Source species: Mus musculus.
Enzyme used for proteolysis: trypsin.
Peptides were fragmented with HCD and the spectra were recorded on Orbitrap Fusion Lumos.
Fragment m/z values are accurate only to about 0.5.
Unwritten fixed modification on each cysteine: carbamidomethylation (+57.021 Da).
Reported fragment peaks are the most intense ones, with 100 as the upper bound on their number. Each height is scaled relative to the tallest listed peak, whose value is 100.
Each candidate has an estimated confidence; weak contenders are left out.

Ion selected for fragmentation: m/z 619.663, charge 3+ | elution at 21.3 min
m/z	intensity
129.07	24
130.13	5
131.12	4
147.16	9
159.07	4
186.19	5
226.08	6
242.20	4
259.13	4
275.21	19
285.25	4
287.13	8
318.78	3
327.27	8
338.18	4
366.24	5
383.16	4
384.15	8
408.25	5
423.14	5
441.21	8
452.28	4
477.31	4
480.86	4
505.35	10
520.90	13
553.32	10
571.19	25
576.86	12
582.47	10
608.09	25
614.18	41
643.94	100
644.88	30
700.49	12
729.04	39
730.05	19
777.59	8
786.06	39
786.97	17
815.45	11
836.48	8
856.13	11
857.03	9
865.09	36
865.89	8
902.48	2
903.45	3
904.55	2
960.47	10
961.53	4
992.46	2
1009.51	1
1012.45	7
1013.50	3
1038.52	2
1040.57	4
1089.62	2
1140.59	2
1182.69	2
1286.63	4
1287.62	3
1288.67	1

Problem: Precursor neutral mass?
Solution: With 1.00728 as the proton mass, (m/z − 1.00728) × 3 = 1855.967 Da.

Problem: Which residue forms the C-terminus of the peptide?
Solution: The residue is lysine (K).

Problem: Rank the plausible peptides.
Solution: GAGTNGLPTKGPTEVSDKK
ID confidence: very strong

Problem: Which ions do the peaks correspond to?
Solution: 147.16 [y1 +K], 275.21 [y2 +K], 477.31 [y4 +SD], 903.45 [y8], 452.28 [y8++], 960.47 [y9 +G], 480.86 [y9++], 1286.63 [y12 +PTK], 643.94 [y12++], 700.49 [y13++ +L], 729.04 [y14++ +G], 786.06 [y15++ +N], 836.48 [y16++ +T], 865.09 [y17++ +G], 129.07 [b2 +GA], 186.19 [b3 +G], 287.13 [b4 +T], 576.86 [b13++], 383.16 [b5-H2O], 384.15 [b5-NH3], 441.21 [b6-NH3], 553.32 [b7-H2O], 259.13 [a4], 571.19 [b7 or b18+++], 856.13 [b18++ or y17-H2O++], 904.55 [y8 iso1], 961.53 [y9 iso1], 1287.62 [y12 iso1]

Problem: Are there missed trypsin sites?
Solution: 2, C-terminal to K10 and K18.

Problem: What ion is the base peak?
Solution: m/z 643.94 represents y12++, namely the last 12 residues (PTKGPTEVSDKK), charge 2+.

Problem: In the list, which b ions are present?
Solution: b2, b3, b4 and b13.

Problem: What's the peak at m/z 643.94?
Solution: For m/z 643.94, the assignment is y12++: the last 12 residues (PTKGPTEVSDKK), charge 2+.